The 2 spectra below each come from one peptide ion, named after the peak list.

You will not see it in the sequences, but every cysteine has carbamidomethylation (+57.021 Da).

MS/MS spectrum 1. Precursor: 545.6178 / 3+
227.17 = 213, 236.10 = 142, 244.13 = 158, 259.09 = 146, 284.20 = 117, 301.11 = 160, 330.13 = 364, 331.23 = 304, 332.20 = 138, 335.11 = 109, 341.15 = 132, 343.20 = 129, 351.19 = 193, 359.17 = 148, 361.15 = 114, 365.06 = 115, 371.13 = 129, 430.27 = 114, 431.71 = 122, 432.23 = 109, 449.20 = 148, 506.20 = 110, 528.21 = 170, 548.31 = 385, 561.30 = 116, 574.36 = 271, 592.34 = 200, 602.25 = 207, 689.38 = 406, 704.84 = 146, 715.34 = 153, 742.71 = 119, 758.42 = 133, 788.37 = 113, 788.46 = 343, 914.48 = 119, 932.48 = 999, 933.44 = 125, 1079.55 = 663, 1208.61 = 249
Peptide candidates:
  ILAEEFGWDKDLAK 99%
Cleavages seen: 7 of 13
Residues the ladder does not order: A3-E4, G7-W8, K10-D11, L12-K14
Identified fragments: y3 331.23, y5 574.36, y6 689.38, y8 932.48, y9 1079.55, y10 1208.61, y12++ 704.84, b2 227.17, y8-H2O 914.48, DK internal 244.13, EE internal 259.09, AEE internal 330.13, FGWD internal 506.20

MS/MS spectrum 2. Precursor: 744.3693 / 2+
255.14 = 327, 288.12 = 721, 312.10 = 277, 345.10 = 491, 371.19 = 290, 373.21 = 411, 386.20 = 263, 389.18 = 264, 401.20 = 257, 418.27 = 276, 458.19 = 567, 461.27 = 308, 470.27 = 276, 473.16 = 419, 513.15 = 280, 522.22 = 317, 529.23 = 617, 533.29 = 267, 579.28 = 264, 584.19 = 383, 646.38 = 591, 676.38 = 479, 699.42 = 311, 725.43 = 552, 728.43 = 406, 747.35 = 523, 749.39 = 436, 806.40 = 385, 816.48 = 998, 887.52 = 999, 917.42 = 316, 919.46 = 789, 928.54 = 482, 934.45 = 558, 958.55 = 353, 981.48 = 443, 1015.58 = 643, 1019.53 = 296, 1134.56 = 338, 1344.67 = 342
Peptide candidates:
  AGDNDGAAAVLDSAIK 90%
Cleavages seen: 7 of 15
Residues the ladder does not order: A1-D5, A9-V10, S13-K16
Identified fragments: y4 418.27, y5 533.29, y6 646.38, y8 816.48, y9 887.52, y10 958.55, y11 1015.58, b5 473.16, b6-NH3 513.15, b7-NH3 584.19, DND internal 345.10

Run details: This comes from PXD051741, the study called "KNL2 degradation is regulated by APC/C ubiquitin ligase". Species sampled: Arabidopsis thaliana. The protease here was trypsin. Instrument = maXis.